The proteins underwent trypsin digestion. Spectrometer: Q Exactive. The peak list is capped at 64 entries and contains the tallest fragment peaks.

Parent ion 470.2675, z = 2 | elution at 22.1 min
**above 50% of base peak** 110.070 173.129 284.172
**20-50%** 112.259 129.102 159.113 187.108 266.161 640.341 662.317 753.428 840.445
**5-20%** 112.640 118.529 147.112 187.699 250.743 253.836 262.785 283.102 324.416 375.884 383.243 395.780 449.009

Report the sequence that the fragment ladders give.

The neutral mass is 938.520 Da for the 2+ precursor at m/z 470.2675.

Beginning at water plus a proton (19.018), read the y ions from the C-terminus:
y1 147.112: +128.094 = K
y2 284.172: +137.060 = H
y3 383.243: +99.071 = V
y5 640.341: +257.098 = a gap consistent with A + W, or C(+57.02) + P, or E + Q
y6 753.428: +113.087 = L/I
y7 840.445: +87.017 = S
How far from the last y ion to MH+? 99.08 = V

The steps fix VSL{257.098}VHK, where a mass stands for residues that they leave open. L stands for leucine or isoleucine, which have the same mass.

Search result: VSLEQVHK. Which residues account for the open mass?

EQ weighs 257.101, for the gap of 257.098.
Whole peptide: calculated 938.519 Da, measured 938.520.

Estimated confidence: 0.99
Annotated peaks:
y1: 147.112
y2: 284.172
y3: 383.243
y5: 640.341
y6: 753.428
y7: 840.445
b2: 187.108
y1-H2O: 129.102
y2-H2O: 266.161
a2: 159.113
immonium H: 110.070